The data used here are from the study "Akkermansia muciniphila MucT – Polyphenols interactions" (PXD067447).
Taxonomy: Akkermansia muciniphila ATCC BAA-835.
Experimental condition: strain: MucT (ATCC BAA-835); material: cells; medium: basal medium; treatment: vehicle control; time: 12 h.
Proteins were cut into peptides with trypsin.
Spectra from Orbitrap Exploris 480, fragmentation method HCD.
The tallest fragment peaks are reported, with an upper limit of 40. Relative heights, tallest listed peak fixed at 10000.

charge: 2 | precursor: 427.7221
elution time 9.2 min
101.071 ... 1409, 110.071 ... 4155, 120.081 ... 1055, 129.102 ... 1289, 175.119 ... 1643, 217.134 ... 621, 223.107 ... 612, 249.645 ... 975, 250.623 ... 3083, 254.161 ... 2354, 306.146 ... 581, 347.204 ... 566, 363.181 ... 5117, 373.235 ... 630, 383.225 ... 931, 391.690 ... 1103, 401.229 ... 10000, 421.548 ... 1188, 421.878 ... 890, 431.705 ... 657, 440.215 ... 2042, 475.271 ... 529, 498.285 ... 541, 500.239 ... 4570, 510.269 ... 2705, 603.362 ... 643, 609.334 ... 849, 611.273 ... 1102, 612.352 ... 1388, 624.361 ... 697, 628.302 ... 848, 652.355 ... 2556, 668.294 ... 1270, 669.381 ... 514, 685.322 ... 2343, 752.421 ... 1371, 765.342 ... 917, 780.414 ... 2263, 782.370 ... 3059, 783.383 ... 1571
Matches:
1) GSTVYATR (probable)
Modifications: none
Formula: C36H59N11O13
Monoisotopic mass: 853.4294 Da
Mass error: +0.3 ppm
Bond coverage: 4 of 7
From protein: Membrane protein insertase YidC (yidC, B2URJ4)
Residues: 299-306
Order not fixed by the main ion series: G1-T3, A6-T7
Peak assignments: 175.119 is y1 | 347.204 is y3 | 510.269 is y4 | 609.334 is y5
Likely also present: RPFPPGQHGMR, 3+, precursor 427.22. Ions: 254.161 is b2 | 363.181 is y3 | 401.229 is b3 | 498.285 is b4 | 500.239 is y4 | 628.302 is y5 | 652.355 is b6 | 685.322 is y6 | 780.414 is b7 | 782.370 is y7